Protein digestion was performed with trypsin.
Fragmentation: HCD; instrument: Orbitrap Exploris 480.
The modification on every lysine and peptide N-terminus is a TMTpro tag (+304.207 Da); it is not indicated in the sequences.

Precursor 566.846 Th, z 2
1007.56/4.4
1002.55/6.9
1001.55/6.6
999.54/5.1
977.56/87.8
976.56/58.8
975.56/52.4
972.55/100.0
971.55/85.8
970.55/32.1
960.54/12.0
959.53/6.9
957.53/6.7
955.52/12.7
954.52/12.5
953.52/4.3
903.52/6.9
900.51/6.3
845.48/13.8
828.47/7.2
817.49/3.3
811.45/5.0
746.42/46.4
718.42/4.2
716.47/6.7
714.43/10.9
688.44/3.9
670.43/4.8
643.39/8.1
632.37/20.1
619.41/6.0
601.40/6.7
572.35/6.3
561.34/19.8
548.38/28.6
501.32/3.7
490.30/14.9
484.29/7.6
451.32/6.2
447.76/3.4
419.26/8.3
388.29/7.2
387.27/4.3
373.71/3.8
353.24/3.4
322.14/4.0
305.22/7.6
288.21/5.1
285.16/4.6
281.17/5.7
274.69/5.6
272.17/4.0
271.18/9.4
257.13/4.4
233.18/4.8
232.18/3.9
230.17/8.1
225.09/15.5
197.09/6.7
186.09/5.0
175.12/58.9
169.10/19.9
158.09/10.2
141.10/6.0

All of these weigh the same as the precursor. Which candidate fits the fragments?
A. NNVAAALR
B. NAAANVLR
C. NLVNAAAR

Answer: B
Match counts for b and y ions: 7 for A, 13 for B and 3 for C.

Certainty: 99%
Peak labels:
mz,ion
158.09,y1-NH3
175.12,y1
257.13,int. AAN
271.18,y2-NH3
285.16,int. ANV
288.21,y2
305.22,cleaved tag
387.27,y3
419.26,b1
484.29,y4-NH3
490.30,b2
501.32,y4
561.34,b3
572.35,y5
632.37,b4
643.39,y6
714.43,y7
718.42,a5
746.42,b5
817.49,a6
845.48,b6